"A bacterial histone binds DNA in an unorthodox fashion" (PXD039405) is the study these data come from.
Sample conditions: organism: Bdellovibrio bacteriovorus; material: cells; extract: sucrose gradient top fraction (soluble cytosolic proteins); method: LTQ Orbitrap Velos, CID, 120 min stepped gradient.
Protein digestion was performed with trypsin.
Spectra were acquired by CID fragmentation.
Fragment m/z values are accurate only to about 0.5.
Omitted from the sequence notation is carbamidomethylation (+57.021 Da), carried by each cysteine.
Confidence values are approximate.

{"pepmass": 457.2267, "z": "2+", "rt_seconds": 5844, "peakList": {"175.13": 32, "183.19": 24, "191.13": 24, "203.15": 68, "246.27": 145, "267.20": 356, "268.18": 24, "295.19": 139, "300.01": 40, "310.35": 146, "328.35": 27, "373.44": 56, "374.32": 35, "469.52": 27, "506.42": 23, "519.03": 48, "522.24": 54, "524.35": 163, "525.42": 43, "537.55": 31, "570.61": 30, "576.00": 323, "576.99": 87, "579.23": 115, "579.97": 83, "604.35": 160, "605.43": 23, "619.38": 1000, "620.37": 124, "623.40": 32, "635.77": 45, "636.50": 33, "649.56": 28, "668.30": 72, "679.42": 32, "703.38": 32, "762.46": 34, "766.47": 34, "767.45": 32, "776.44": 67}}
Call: M[Oxidation]FPFEVK
Match probability: 99%
Mods: oxidation on M1
Molecular formula: C44H64N8O11S
Theoretical neutral mass: 912.4415 Da
Precursor error: -2.9 ppm
Bond coverage: 3 of 6
Protein: Protein-glutamate methylesterase/protein-glutamine glutaminase (cheB, P62635)
Taxon: Bdellovibrio bacteriovorus
Precursor neutral mass: 912.439 Da
Marked peaks:
y2 246.27
a2 267.20
b2 295.19
y5++ 310.35
y5 619.38
y5 isotope 620.37
b5 668.30
y6 766.47